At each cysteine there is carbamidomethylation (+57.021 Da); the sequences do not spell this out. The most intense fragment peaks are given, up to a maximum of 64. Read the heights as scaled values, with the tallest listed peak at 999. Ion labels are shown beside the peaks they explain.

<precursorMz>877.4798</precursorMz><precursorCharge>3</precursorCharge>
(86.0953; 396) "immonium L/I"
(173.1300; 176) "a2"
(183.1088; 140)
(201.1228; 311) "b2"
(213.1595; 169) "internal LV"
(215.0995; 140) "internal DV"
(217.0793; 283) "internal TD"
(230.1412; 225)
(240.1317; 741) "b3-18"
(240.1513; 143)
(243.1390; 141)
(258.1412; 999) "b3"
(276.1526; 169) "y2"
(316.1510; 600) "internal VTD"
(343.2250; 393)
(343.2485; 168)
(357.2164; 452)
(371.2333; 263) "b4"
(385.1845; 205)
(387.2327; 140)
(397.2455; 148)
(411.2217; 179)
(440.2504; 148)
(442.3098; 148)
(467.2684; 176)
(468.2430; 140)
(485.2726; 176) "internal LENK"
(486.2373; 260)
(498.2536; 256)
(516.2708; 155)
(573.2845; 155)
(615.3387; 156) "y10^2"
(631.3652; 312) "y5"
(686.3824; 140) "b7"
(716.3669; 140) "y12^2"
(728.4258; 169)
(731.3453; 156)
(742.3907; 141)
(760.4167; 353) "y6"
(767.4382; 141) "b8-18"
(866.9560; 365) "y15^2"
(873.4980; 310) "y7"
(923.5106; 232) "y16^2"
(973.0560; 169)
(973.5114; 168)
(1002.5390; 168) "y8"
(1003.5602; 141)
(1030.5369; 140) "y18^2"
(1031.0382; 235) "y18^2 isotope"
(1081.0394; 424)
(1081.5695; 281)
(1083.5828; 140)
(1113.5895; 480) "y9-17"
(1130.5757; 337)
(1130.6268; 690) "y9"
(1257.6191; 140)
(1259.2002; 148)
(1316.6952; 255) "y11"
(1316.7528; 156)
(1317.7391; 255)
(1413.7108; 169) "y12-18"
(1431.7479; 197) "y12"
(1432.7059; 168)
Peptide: ISGLVTDVISLTDSVQELENKIEK
How sure: 99%
Elemental formula: C114H196N28O42 | Monoisotopic mass: 2629.4062 Da | Precursor mass error: +4.3 ppm | Cleavages seen: 16 of 23 | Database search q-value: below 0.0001 | Protein's organism: Homo sapiens | Order not shown by the fragments: I1-S2, V5-T6, S10-T12, N20-I22, E23-K24

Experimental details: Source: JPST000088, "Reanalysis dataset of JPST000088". The specimen is from Homo sapiens. For digestion, trypsin was used. Instrument for these spectra: TripleTOF 5600.